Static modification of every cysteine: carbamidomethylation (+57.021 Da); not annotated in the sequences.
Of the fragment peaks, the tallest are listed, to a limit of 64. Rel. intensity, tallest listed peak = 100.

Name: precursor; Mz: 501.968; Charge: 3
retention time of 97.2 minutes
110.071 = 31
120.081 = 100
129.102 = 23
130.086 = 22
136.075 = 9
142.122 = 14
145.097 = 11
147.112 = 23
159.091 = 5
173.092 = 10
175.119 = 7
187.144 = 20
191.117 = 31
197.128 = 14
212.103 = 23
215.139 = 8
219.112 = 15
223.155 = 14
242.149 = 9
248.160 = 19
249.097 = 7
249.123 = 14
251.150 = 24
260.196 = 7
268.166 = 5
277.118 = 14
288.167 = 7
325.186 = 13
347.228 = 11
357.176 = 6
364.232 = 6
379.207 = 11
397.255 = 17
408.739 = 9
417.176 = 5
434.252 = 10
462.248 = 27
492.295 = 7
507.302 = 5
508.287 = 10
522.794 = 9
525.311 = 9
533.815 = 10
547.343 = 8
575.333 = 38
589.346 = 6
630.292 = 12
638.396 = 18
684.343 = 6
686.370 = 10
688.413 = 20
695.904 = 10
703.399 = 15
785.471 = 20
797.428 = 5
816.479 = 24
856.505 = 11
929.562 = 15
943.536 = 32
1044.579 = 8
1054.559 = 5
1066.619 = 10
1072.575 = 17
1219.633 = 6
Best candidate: LPNLHLIQLDVTK (confidence 0.99)
Monoisotopic mass: 1502.8821 Da
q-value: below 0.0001
Protein: E1.1.1.30 (MEDL_68678, A0A8S3VJH1)
Residues the ladder does not order: P2-N3, L9-D10
Annotated peaks: b5 (575.333) | H immonium (110.071) | internal PNLH (462.248) | y7 (816.479) | y1 (147.112) | y1-H2O (129.102) | y1-NH3 (130.086) | b6 (688.413) | y2 (248.160) | b8 (929.562) | y6 (703.399) | b3 (325.186) | y3 (347.228) | y9 (1066.619) | y12^2+ (695.904) | y9^2+ (533.815) | y6-NH3 (686.370) | y7^2+ (408.739) | internal HLIQ (492.295) | b5^2+ (288.167) | internal QLD (357.176) | internal LHL (364.232)
Further peaks fit a co-eluting peptide: ITAFESAFLQHIK (3+), giving b2 (215.139) | y2 (260.196) | y3 (397.255) | y4 (525.311) | y5 (638.396) | y7 (856.505) | y8 (943.536) | y9 (1072.575)

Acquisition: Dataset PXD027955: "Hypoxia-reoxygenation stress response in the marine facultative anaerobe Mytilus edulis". Source organism: Mytilus edulis. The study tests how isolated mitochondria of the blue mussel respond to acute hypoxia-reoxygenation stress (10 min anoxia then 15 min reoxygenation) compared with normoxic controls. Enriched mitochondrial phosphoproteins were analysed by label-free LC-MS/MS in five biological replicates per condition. Conditions of this sample: material: digestive gland mitochondria; extract: phosphoprotein enrichment; treatment: normoxic control. Digestion of the proteins employed trypsin. Tandem mass spectra were obtained on Q Exactive.